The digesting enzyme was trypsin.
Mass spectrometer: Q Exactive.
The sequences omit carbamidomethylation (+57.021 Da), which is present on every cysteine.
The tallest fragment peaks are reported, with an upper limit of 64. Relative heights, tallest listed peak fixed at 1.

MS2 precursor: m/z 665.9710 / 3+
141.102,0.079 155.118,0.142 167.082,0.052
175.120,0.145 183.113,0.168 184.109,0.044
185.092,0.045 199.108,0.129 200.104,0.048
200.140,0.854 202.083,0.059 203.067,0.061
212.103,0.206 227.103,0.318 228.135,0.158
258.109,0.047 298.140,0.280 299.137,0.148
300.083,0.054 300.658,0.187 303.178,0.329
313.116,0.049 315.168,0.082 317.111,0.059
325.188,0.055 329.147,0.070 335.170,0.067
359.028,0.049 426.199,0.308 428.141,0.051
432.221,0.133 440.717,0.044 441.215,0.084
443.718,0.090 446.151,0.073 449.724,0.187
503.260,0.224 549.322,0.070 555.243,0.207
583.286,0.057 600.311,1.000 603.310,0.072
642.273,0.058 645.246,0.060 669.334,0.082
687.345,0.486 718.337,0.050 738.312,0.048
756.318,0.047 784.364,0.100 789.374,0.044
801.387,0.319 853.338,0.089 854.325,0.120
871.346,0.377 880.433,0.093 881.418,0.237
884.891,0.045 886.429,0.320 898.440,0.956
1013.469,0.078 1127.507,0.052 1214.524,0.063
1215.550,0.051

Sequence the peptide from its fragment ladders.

The precursor at m/z 665.9710 with charge 3+ has a neutral mass of 1994.891 Da.

y ladder, read from the C-terminal end, beginning with water plus a proton (19.018):
y1 175.120: +156.102 = R
y2 303.178: +128.058 = Q
y3 432.221: +129.043 = E
y4 503.260: +71.039 = A
y5 600.311: +97.051 = P
y6 687.345: +87.034 = S
y7 801.387: +114.042 = N
y8 898.440: +97.053 = P
y9 1013.469: +115.029 = D
y10 1127.507: +114.038 = N
Remainder from the last y ion to MH+: 868.39 = an unresolved gap

Series: b; read from: N-terminus; start: a proton (1.007):
b2 228.135: +227.128 = a gap (could be A + R, or L/I + N, or Q + V, in either order)
b3 325.188: +97.053 = P

Given the precursor mass, the b ion at 325.188 and the y ion at 1127.507 break bonds that are 544.21 apart: an unresolved gap

What the steps support is [gap 227.128]P[gap 544.21]NDPNSPAEQR; they leave the rest open.

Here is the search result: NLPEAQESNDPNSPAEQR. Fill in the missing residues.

227.128 Da is NL, whose residues add up to 227.127.
544.21 Da is EAQES, whose residues add up to 544.213.
Total: 1994.893 Da calculated, 1994.891 Da from the precursor.

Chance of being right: 99%
Peak assignments:
  167.082 internal SP-H2O
  175.120 y1
  184.109 internal PN-CO
  185.092 internal SP
  199.108 internal PE-CO
  200.104 internal AQ
  200.140 a2
  202.083 internal SN
  212.103 internal PN
  227.103 internal PE
  228.135 b2
  258.109 internal QE
  298.140 internal PEA
  299.137 internal PNS
  300.658 y5 2+
  303.178 y2
  317.111 internal SND
  325.188 b3
  329.147 internal EAQ
  335.170 y6-H2O 2+
  426.199 internal PEAQ
  432.221 y3
  440.717 y8-H2O 2+
  441.215 y8-NH3 2+
  446.151 internal ESND
  449.724 y8 2+
  503.260 y4
  555.243 internal PEAQE
  583.286 y5-NH3
  600.311 y5
  642.273 internal PEAQES
  669.334 y6-H2O
  687.345 y6
  784.364 y7-NH3
  801.387 y7
  880.433 y8-H2O
  881.418 y8-NH3
  884.891 y16 2+
  898.440 y8
  1013.469 y9
  1127.507 y10